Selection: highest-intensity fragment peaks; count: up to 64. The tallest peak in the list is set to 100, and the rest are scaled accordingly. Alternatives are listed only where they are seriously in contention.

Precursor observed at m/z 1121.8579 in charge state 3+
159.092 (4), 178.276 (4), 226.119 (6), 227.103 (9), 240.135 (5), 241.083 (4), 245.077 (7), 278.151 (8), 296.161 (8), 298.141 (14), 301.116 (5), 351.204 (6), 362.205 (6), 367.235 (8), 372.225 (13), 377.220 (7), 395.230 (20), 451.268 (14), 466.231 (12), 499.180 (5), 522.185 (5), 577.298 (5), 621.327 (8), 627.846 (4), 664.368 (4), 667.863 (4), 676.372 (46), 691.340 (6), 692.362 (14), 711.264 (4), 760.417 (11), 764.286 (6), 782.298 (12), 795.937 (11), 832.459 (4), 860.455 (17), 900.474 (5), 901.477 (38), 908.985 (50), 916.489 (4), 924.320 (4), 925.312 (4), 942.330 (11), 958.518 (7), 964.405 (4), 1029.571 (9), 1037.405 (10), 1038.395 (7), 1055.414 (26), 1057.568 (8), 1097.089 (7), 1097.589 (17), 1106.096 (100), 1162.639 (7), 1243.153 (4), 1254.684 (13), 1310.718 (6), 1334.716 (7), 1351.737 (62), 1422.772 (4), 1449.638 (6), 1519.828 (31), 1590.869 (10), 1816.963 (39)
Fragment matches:
* 226.119 = PQ internal
* 227.103 = PE internal
* 240.135 = APA internal
* 278.151 = PPT-H2O internal
* 296.161 = PPT internal
* 298.141 = PEA internal
* 301.116 = b3
* 362.205 = y3
* 395.230 = PPTV internal
* 451.268 = PPQK internal
* 466.231 = PEAPA internal
* 499.180 = b5-H3PO4
* 577.298 = y5
* 621.327 = PPTVPE internal
* 627.846 = y11^2
* 667.863 = y12-NH3^2
* 676.372 = y12^2
* 691.340 = y6
* 711.264 = b7-H3PO4
* 760.417 = y14^2
* 782.298 = b8-H3PO4
* 795.937 = y15^2
* 860.455 = y16^2
* 900.474 = y17-NH3^2
* 901.477 = y8
* 908.985 = y17^2
* 942.330 = b9-H3PO4
* 958.518 = y18^2
* 1029.571 = y9
* 1055.414 = b10-H3PO4
* 1057.568 = y20^2
* 1097.089 = y21-H2O^2
* 1097.589 = y21-NH3^2
* 1106.096 = y21^2
* 1162.639 = y22^2
* 1254.684 = y11
* 1334.716 = y12-NH3
* 1351.737 = y12
* 1422.772 = y13
* 1449.638 = b14-H3PO4
* 1519.828 = y14
* 1590.869 = y15
* 1816.963 = y17
Peptide call: GDQES[+79.9663]PDAC[+57.0215]LPPTVPEAPAPPQKPLNSQSQK (very strong)
Modified residues: phosphorylation on S5 and carbamidomethylation on C9; Precursor mass error: +0.9 ppm; Backbone bonds with an ion: 17 of 30; Order not shown by the fragments: G1-Q3, E4-C9, P12-T13, P21-Q22, P24-L25, S27-Q28, S29-K31

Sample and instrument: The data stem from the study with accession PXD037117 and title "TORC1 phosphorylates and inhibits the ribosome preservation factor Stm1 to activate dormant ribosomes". Species in the dataset: Saccharomyces cerevisiae and Homo sapiens. Experimental condition: extract: phosphopeptides (Fe(III)-IMAC enrichment). Source instrument: Orbitrap Fusion Lumos.